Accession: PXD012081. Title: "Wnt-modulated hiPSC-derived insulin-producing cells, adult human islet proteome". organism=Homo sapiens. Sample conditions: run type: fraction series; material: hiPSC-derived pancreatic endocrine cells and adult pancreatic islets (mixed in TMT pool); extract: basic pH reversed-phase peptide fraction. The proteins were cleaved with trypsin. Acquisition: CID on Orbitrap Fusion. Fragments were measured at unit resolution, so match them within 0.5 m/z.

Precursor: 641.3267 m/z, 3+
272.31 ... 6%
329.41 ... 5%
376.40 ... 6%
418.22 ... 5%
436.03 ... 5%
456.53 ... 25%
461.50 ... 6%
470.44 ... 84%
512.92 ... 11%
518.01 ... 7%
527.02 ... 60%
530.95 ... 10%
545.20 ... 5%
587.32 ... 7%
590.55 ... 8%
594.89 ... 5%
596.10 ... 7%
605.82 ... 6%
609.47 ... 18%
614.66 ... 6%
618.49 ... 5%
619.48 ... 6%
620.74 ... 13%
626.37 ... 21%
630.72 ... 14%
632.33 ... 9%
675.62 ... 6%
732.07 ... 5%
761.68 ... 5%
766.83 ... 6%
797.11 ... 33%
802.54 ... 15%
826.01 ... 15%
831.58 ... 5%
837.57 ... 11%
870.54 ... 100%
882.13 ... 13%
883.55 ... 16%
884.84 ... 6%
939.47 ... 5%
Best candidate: (tmt)-C(cam)SLPDHLPSVGEEPR (99%)
Mods: a TMT 6/10/11-plex tag on the N-terminus and carbamidomethylation on C1; Mass error: +0.8 ppm; Share of listed intensity explained: 57%; Backbone bonds with an ion: 8 of 14; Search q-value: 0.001; From protein: Choline/ethanolamine kinase (CHKB, Q9Y259); Protein positions: 85-99; Observed mass: 1920.958 Da
Identified fragments: y2 (272.31), y8^2 (436.03), b6^2 (470.44), b7-18^2 (518.01), b7^2 (527.02), y5 (587.32), b3 (590.55), y11-18^2 (609.47), y11^2 (618.49), b12^2 (761.68), b5 (802.54), b13^2 (826.01), y8 (870.54), b6 (939.47)